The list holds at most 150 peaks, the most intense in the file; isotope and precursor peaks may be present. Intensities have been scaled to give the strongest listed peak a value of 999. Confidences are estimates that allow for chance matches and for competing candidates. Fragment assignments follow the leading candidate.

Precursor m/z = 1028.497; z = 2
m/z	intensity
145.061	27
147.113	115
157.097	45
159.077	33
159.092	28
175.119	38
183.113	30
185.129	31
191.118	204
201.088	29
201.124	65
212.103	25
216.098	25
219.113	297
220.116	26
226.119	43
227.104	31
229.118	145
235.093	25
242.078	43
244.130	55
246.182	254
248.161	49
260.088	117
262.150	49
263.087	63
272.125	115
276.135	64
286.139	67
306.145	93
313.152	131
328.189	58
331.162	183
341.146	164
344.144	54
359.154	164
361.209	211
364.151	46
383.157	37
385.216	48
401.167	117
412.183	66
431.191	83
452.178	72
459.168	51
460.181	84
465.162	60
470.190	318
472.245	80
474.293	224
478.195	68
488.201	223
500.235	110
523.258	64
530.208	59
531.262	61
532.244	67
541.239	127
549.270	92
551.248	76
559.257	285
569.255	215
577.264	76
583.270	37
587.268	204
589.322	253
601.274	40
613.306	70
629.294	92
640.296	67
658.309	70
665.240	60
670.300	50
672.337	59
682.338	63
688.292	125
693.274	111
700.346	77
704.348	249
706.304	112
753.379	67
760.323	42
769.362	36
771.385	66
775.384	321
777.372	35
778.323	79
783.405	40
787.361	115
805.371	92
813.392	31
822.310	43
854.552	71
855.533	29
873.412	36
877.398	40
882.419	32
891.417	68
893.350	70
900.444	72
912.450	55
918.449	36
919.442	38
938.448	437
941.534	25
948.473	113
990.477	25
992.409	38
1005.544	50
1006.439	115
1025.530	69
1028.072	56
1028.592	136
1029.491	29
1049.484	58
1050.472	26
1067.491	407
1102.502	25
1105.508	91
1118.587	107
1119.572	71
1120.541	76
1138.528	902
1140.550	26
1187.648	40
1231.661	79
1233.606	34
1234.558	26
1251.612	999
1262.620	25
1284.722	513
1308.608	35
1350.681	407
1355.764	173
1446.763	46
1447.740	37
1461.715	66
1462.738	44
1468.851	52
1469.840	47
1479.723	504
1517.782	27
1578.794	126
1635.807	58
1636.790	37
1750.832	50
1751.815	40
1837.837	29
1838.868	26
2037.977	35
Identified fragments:
y1	147.113
y2	246.182
y3	361.209
y4	474.293
y5	589.322
y6	704.348
y7	775.384
y8	938.448
y9	1067.491
y10	1138.528
y11	1251.612
y12	1350.681
y13	1479.723
y14	1578.794
y15	1635.807
y16	1750.832
y17²⁺	919.442
b2	219.113
b3	306.145
b5	478.195
b6	577.264
b7	706.304
b8	805.371
y9-H2O	1049.484
y9-NH3	1050.472
y11-H2O	1233.606
y13-H2O	1461.715
b5-H2O	460.181
b6-H2O	559.257
b7-H2O	688.292
b8-H2O	787.361
b9-H2O	900.444
a2	191.118
a6	549.270
internal-GV	157.097
internal-AS	159.077
internal-LA	185.129
internal-AE	201.088
internal-VE-CO	201.124
internal-VE	229.118
internal-SN[Deamidated]G-H2O	242.078
internal-SN[Deamidated]G	260.088
internal-N[Deamidated]GV	272.125
internal-GVE	286.139
internal-VEV	328.189
internal-DDI	344.144
internal-SN[Deamidated]GV	359.154
internal-AEY	364.151
internal-N[Deamidated]GVE	401.167
internal-YADD	465.162
b2 M+1	220.116
Best hit: FASN[Deamidated]GVEVLAEYADDIDVK
ID confidence: high, 90%
Close rivals: none found
PTMs: deamidation on N4
Chemical formula: C91H138N20O34
Calculated monoisotopic mass: 2054.9684 Da
Matched intensity: 55%
Protein's organism: Sordaria macrospora
Order not shown by the fragments: F1-A2

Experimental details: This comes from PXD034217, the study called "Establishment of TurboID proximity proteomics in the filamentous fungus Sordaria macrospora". The sample was obtained from Sordaria macrospora. Sample conditions: material: mycelium; medium: Sordaria Westergaard's medium with 50 nM biotin and 40 mg/L arginine; time: 4 days growth; treatment: biotin boost 10 µM, 30 min; extract: biotin affinity purification (Strep-Tactin). Proteins were proteolysed with trypsin. The mass spectrometer was Q Exactive HF. These are deconvoluted peaks, so an ion of higher charge, the precursor included, can appear at its 1+ m/z.